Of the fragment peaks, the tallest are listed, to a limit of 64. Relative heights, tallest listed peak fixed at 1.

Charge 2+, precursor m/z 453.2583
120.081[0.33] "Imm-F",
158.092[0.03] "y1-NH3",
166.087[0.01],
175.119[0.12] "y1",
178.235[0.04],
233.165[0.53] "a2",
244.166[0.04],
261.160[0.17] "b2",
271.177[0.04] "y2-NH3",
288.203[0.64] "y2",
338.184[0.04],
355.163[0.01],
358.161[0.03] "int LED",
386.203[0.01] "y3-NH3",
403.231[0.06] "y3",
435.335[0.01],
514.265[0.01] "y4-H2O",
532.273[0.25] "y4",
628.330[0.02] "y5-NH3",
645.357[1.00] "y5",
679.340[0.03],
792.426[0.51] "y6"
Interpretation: LFLEDLR [0.99]
PTMs: none | Elemental formula: C42H68N10O12 | Monoisotopic mass: 904.5018 Da | Intensity explained: 95% | Bond coverage: 6 of 6 | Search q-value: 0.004 | Measured neutral mass: 904.502 Da

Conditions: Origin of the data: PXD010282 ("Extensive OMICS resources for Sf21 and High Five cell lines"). The study's record names Spodoptera frugiperda and Trichoplusia ni. The sample: strain: High Five; material: cells; extract: tryptic peptides, high pH reversed-phase prefractionated; method: MaxQuant Andromeda peak list, HCD FTMS. Proteolysis was carried out with trypsin. These are deconvoluted peaks, so an ion of higher charge, the precursor included, can appear at its 1+ m/z.